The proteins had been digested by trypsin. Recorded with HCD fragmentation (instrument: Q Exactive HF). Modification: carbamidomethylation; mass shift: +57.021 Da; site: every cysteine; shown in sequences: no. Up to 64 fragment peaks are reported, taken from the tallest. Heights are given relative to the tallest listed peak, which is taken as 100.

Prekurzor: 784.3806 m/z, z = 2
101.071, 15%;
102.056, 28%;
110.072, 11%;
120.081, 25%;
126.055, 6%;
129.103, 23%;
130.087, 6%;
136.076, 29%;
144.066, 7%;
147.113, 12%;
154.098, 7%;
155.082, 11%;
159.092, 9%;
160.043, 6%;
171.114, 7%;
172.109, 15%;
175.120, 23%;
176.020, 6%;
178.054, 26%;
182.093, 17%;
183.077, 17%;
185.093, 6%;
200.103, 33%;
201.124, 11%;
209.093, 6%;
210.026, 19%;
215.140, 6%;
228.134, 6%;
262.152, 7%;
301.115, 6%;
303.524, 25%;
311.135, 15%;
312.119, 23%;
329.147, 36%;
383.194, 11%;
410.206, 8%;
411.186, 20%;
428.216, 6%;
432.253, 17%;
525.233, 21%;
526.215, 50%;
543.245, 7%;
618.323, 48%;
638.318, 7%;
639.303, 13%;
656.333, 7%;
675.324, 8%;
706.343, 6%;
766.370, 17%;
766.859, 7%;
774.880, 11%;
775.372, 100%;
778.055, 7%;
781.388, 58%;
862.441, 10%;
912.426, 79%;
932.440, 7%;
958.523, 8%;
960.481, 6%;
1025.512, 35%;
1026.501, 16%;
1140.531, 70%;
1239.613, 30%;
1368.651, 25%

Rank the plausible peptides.
QAEVDIMYGEGISR - 99%

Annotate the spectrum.
101.07 → a1
102.06 → imm. E
136.08 → imm. Y
171.11 → internal-GI
172.11 → a2
175.12 → y1
182.09 → b2-18
183.08 → b2-17
200.10 → b2
201.12 → internal-IS
262.15 → y2
311.14 → b3-18
312.12 → b3-17
329.15 → b3
410.21 → b4-18
411.19 → b4-17
428.22 → b4
432.25 → y4
525.23 → b5-18
526.22 → b5-17
543.25 → b5
618.32 → y6
638.32 → b6-18
639.30 → b6-17
656.33 → b6
775.37 → parent-18^2
781.39 → y7
912.43 → y8
1025.51 → y9
1140.53 → y10
1239.61 → y11
1368.65 → y12

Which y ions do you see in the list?
y1, y2, y4, y6, y7, y8, y9, y10, y11 and y12.

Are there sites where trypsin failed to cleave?
Missed cleavages: none.

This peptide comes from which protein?
Protein RecA (recA, A0ABT6TJW0, Cohnella hashimotonis), residues 255 to 268.